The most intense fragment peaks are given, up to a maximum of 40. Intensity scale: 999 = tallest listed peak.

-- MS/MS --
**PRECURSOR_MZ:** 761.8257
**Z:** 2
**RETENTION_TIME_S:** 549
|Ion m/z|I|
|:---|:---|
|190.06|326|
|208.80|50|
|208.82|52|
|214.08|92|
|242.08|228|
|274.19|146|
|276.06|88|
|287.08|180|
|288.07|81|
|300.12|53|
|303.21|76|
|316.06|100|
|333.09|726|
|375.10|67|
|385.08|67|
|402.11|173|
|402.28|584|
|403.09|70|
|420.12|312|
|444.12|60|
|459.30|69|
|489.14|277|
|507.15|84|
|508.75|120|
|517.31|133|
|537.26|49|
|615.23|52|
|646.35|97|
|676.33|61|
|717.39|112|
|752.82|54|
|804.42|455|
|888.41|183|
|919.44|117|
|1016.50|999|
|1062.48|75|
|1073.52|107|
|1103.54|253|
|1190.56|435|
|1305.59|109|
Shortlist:
1. [+57.0215]-C[+57.0215]DSSPDSAEDVRK, 80%
2. C[+57.0215]D[+57.0215]SSPDSAEDVRK, 5%
Protein match: Alpha-2-HS-glycoprotein (AHSG, P12763)
Location: 132-144
Protein's organism: Bos taurus
Observed mass: 1521.637 Da
Marked peaks for the leading candidate: 190.06 is a1; 300.12 is int. SPD; 303.21 is y2; 333.09 is b2; 402.11 is b3-H2O; 402.28 is y3; 420.12 is b3; 489.14 is b4-H2O; 507.15 is b4; 508.75 is y9++; 517.31 is y4; 615.23 is int. PDSAED; 646.35 is y5; 717.39 is y6; 752.82 is prec-H2O++; 804.42 is y7; 919.44 is y8; 1016.50 is y9; 1103.54 is y10; 1190.56 is y11; 1305.59 is y12

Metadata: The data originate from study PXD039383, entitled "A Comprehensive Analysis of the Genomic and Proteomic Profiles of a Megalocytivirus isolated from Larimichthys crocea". Source species: Megalocytivirus sp. Digestion: trypsin. Data were collected with HCD fragmentation on Q Exactive HF.